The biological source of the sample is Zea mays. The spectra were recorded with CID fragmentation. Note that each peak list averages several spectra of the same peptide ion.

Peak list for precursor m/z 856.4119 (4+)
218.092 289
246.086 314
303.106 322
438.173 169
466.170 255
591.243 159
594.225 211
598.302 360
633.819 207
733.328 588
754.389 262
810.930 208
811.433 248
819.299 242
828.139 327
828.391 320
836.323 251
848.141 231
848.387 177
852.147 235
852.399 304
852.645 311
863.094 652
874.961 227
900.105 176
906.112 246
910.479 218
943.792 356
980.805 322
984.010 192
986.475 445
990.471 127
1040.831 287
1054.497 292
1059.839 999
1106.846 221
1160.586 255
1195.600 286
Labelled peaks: 1195.600 y10; 598.302 y10(2+); 633.819 y11(2+); 754.389 y13(2+); 810.930 y14(2+); 874.961 y15(2+); 910.479 y16(2+); 984.010 y17(2+); 863.094 y22(3+); 943.792 y24(3+); 986.475 y25(3+); 1040.831 y26(3+); 1059.839 y27(3+); 246.086 b2; 303.106 b3; 466.170 b4; 594.225 b5; 836.323 b7; 819.299 b7-NH3; 218.092 a2; 438.173 a4; 852.147 precursor-NH3(4+); 811.433 y14(2+) M+1; 852.399 precursor-NH3(4+) M+1; 852.645 precursor-NH3(4+) M+2
Call: NMGYQNQPEHEQFAQLLQAPHEEAQMIIK - 0.90
Mods: none | Chemical formula: C149H228N42O47S2